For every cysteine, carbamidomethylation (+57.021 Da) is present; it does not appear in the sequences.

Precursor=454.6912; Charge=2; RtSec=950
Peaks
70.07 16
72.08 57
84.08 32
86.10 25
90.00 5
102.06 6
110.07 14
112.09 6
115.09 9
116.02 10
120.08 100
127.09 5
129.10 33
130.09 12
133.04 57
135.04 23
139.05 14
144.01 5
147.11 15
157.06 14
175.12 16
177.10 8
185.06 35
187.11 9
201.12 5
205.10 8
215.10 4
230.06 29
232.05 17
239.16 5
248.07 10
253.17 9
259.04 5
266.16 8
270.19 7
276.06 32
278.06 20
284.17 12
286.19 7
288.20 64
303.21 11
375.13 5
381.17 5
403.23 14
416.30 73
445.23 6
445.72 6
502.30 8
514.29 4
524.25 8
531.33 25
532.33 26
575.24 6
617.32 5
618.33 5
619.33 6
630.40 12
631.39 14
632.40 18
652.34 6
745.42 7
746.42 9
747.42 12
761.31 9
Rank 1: FGEMCHK (98%)
Modified residues: only the fixed ones; Formula: C38H57N11O11S2; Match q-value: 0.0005; Protein: Programmed cell death protein 4 (DPMN_027313, A0A9D4LV15); Protein positions: 316-322; Protein's organism: Dreissena polymorpha
Peak labels:
y1: 147.11
y2: 284.17
y4: 575.24
y6: 761.31
b2: 205.10
y1-H2O: 129.10
y1-NH3: 130.09
y2-H2O: 266.16
a2: 177.10
imm(K-NH3): 84.08
imm(E): 102.06
imm(H): 110.07
imm(F): 120.08
imm(C(cam)): 133.04
Likely also present: CDVDIRK [z=2] - b2 276.06, y2 303.21, b3 375.13, y3 416.30, y4 531.33, y5 630.40, y6 745.42

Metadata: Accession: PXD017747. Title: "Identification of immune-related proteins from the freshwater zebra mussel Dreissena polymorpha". The biological material was derived from Dreissena polymorpha. Digestion enzyme: trypsin. Data were collected on Q Exactive HF.